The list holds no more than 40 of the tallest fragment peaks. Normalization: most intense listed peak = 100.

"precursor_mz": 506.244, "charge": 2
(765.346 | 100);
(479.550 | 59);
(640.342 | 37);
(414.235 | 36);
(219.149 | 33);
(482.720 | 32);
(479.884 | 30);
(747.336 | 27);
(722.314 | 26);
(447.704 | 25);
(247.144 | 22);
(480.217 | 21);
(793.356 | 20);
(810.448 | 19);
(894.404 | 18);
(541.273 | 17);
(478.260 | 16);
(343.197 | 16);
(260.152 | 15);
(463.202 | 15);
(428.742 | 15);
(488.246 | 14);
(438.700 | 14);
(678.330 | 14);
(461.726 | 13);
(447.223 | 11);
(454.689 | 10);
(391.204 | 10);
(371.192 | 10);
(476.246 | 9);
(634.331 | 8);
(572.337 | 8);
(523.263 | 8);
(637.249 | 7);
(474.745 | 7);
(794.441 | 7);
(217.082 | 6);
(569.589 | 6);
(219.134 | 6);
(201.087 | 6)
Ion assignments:
219.134	y_2 +TV
637.249	y_6
765.346	y_7 +K
247.144	b_2 +FV
678.330	b_6
793.356	b_7 +D
894.404	b_8 +T
447.704	b_8++
747.336	y_7-H2O
438.700	b_8-H2O++
219.149	a_2
343.197	internal VKD
Suggested sequence: FVKDGMDTV - firm
Modified residues: none
Explained intensity: 39%
Bond coverage: 5 of 8
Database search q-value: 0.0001
Protein: E3 SUMO-protein ligase RanBP2 (RANBP2, P49792)
Residues: 3191-3199
Species: Homo sapiens
Measured neutral mass: 1010.473 Da
Order not fixed by the main ion series: F1-V2, D4-M6

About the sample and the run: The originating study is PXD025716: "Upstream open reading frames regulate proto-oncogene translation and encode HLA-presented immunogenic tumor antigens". organism=Homo sapiens. Sample conditions: material: CD34-enriched hematopoietic progenitor cells from mobilized blood; clinical group: benign (no hematological malignancy); extract: HLA class I peptides (W6/32 immunoaffinity); method: nano-LC-MS/MS, Orbitrap Fusion Lumos, CID, positive. No digest: the peptides were measured without adding a protease. Peptides were fragmented with CID.